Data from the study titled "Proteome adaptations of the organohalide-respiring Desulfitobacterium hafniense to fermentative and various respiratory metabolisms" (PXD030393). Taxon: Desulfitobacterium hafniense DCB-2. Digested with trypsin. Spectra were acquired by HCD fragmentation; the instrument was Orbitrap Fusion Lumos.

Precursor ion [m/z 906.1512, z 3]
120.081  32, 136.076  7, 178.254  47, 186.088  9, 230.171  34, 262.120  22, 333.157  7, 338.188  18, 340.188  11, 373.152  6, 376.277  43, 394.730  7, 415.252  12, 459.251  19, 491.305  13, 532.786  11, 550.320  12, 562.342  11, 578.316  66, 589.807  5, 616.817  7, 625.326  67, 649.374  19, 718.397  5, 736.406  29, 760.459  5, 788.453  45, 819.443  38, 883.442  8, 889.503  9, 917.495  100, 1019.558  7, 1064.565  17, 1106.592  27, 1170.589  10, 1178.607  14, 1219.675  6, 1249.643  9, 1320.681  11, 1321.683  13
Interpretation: (tmt)-ANYPLEFNAALISTVM(ox)SSADK(tmt) (confidence 0.99)
Formula: C115[13C]8H196N26[15N]2O38S
Explained intensity: 78%
Protein's organism: Desulfitobacterium hafniense
Order taken from the database: A1-N2, P4-L5, S13-V15
Matched peaks:
y1 376.28
y2 491.31
y3 562.34
y4 649.37
y5 736.41
y6 883.44
y9 1170.59
b2 415.25
b3 578.32
b5 788.45
b6 917.50
b7 1064.57
b8 1178.61
b9 1249.64
b10 1320.68
y5-H2O 718.40
y6-CH4SO 819.44
y8-CH4SO 1019.56
y9-CH4SO 1106.59
y10-CH4SO 1219.68
a3 550.32
a5 760.46
a6 889.50
internal NA 186.09
internal FN 262.12
internal FNA 333.16
internal PLE 340.19
Imm-F 120.08
Imm-Y 136.08
tag ion 230.17
b10 13C 1321.68